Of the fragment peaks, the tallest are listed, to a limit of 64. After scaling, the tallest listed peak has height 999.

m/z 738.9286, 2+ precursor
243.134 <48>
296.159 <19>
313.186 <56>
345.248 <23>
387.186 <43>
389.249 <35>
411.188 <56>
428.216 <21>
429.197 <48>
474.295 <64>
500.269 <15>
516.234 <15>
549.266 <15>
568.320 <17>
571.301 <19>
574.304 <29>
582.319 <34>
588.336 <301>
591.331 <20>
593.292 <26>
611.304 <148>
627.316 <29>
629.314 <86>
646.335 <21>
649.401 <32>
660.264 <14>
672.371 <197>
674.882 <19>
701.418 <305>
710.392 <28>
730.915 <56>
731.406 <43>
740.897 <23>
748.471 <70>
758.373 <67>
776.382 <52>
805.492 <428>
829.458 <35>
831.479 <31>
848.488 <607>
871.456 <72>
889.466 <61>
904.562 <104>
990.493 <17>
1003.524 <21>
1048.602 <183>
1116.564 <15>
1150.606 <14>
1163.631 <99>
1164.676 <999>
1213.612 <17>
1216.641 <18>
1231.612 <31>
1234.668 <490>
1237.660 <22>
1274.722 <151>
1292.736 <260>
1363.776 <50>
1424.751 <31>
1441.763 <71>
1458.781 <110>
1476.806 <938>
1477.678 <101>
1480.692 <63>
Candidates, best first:
#1 LAQPYVGVFLK(hib)R (prob. 0.90)
Mods: hydroxyisobutyrylation on K11
Formula: C71H113N17O17
Error: -5.0 ppm
Intensity explained: 32%
Bond coverage: 8 of 11
Protein: Lon protease homolog, mitochondrial (Lonp1, Q8CGK3)
Residues: 147-158
Species: Mus musculus
Stretches of unproven order: P4-Y5, F9-L10, K11-R12
Ion assignments: {"296.159": "b3-NH3", "313.186": "b3", "389.249": "y2", "649.401": "y4", "672.371": "b6", "748.471": "y5", "805.492": "y6", "904.562": "y7", "1164.676": "y9", "1292.736": "y10", "1363.776": "y11"}

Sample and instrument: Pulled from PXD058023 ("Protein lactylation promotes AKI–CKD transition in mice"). The specimen is from Mus musculus. The sample: material: kidney. Protease for the digest: trypsin. Analysis was carried out on timsTOF Pro. Processing: isotope clusters collapsed and converted to charge 1; other peaks left as measured.